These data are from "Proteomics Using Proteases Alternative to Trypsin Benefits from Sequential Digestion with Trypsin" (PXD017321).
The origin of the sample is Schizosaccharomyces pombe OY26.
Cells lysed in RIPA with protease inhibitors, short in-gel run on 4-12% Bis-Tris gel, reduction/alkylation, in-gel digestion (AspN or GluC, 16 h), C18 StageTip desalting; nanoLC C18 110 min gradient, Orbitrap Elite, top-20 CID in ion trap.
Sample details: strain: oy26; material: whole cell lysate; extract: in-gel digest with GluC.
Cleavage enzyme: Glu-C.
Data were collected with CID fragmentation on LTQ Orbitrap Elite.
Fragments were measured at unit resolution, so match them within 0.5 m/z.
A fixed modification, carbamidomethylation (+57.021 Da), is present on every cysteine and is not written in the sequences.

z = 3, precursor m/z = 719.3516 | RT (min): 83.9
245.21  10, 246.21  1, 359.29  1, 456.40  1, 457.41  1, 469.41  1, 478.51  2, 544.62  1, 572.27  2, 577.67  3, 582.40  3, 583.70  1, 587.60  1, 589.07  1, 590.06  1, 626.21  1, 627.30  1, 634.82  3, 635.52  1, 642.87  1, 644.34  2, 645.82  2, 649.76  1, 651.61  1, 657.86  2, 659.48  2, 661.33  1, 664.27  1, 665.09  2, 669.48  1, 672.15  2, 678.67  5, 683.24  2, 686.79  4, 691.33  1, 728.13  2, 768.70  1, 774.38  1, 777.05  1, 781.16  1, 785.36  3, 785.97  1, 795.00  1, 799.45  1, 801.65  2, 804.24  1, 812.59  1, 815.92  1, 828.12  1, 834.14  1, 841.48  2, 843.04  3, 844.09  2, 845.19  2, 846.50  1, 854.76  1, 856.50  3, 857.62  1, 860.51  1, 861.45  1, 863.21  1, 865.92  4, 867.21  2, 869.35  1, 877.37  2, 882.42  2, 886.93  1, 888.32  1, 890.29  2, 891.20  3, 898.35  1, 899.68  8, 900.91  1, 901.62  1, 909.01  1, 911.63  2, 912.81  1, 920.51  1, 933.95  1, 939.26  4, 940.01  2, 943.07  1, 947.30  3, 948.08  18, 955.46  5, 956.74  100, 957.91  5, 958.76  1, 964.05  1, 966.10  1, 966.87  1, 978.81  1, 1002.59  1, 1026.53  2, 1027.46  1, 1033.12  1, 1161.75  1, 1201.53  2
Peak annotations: y2+ (245.21), b5+ (582.40), b8+ (856.50), b9+ (955.46), b9++ (478.51), b12++ (634.82), b13++ (678.67), b15++ (785.36), b16++ (843.04), b17++ (899.68), b18++ (956.74), b8+ isotope (857.62)
Candidate: RLQLACGGVAQNSVDDLNPE
Est. probability: 0.99
PTMs: only the fixed ones; Chemical formula: C88H146N28O33S; Theoretical neutral mass: 2155.0328 Da; Mass error: +0.1 ppm; Explained intensity: 49%; Backbone bonds with an ion: 9 of 19; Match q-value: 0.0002; Source protein: T-complex protein 1 subunit zeta (cct6, O94515); Species: Schizosaccharomyces pombe